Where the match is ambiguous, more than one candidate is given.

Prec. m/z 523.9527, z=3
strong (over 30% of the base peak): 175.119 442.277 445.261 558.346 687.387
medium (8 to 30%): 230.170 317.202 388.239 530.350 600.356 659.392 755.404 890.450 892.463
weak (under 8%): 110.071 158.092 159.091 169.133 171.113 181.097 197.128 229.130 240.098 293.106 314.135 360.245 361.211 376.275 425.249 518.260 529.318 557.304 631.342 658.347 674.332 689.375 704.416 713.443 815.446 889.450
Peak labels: y1 175.119, y4 442.277, y5 557.304, y6 658.347, y7 755.404, b1 317.202, b2 388.239, b3 445.261, b4 558.346, b5 687.387, b6 815.446, y1-NH3 158.092, y2-NH3 229.130, y4-NH3 425.249, a2 360.245, a4 530.350, a5 659.392, internal PV-CO 169.133, internal GL 171.113, internal PV 197.128, internal PTD 314.135, intact tag 230.170
Shortlist:
1. (+229.16)-SAGLEQPTDPVAR: 99%
Modifications: a TMT 6/10/11-plex tag on the N-terminus | Calculated mass: 1568.8361 Da | Intensity explained: 81% | Backbone bonds with an ion: 10 of 12 | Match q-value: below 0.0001 | From protein: Transforming acidic coiled-coil-containing protein 1 (TACC1, O75410) | Residues: 361-373 | Organism: Homo sapiens | Neutral mass: 1568.836 Da | Residues the ladder does not order: P10-A12

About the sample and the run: The sample derives from Homo sapiens. HEK293 cells transfected with myc-PMP22 variants; anti-myc co-IP from CHAPS lysates, chloroform/methanol precipitation, trypsin digestion, TMT 6-plex labelling; MudPIT LC-MS/MS on Q Exactive HF or Exploris 480, DDA HCD. Conditions of this sample: strain: HEK293; material: cell lysate; treatment: anti-myc co-immunoprecipitation (PMP22 bait); extract: anti-myc immunoprecipitate; method: TMT 6-plex, MudPIT LC-MS/MS. Proteolysis: trypsin. The spectra were recorded with HCD fragmentation.